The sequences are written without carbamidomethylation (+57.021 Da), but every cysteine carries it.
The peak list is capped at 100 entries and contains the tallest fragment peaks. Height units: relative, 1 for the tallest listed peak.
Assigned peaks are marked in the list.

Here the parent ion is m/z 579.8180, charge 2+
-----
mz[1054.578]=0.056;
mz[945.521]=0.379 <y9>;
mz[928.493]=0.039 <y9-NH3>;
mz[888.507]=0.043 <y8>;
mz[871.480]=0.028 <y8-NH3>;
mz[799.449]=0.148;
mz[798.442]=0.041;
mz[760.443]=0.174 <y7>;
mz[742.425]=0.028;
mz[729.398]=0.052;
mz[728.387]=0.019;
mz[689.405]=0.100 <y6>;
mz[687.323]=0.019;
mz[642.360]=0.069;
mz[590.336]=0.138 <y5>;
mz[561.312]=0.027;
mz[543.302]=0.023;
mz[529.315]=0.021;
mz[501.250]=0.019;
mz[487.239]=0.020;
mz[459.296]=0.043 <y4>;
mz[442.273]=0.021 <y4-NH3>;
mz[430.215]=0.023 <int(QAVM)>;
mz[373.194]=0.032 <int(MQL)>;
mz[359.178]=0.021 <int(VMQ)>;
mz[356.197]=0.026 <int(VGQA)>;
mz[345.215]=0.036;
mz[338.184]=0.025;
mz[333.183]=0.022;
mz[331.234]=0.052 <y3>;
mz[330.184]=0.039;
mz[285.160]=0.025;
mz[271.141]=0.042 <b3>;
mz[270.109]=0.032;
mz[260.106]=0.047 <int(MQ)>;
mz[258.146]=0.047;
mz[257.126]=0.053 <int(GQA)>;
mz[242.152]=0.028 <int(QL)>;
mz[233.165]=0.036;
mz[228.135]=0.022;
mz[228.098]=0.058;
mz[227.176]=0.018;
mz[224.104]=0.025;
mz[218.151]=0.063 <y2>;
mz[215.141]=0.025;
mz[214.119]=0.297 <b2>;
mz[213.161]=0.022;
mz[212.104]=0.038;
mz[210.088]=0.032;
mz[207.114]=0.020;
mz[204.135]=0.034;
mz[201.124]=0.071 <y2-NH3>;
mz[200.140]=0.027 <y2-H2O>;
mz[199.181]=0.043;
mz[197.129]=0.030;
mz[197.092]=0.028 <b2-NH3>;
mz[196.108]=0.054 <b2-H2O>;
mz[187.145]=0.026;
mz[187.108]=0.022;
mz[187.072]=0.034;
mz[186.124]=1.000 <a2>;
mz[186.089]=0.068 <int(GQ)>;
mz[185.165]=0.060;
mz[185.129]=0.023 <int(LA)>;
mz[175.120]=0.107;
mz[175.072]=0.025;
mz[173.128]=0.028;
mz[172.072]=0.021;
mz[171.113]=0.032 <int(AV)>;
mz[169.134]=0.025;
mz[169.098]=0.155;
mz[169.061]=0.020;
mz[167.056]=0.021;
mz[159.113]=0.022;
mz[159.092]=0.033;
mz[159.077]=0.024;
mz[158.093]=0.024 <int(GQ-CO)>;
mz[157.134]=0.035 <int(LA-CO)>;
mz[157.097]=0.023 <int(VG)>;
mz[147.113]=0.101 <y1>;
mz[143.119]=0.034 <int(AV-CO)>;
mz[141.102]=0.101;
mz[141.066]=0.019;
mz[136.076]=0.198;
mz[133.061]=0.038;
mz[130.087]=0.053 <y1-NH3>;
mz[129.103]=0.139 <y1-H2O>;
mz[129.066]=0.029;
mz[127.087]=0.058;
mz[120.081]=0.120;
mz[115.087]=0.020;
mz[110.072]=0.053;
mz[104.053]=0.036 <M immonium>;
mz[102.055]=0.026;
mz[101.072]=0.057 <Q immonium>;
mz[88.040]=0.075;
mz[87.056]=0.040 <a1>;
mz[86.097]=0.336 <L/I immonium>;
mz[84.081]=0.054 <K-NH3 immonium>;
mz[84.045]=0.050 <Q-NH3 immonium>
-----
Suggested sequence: NVGQAVMQLAK (confidence 99%)
Mods: none | Formula: C49H87N15O15S | Error: -1.1 ppm | Matched intensity: 61% | Cleavages seen: 9 of 10 | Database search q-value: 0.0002 | From protein: Histidine biosynthesis trifunctional protein (SMACR_02870, A0A8S8ZWA6) | Precursor neutral mass: 1157.621 Da

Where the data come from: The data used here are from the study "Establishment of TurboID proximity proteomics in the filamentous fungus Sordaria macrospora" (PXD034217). Sample source (organism): Sordaria macrospora. Experimental condition: material: mycelium; medium: Sordaria Westergaard's medium with 50 nM biotin and 40 mg/L arginine; time: 4 days growth; treatment: biotin boost 10 µM, 30 min; extract: biotin affinity purification (Strep-Tactin). Protein cleavage by trypsin. The peptides were measured on Q Exactive HF. These are deconvoluted peaks, so an ion of higher charge, the precursor included, can appear at its 1+ m/z.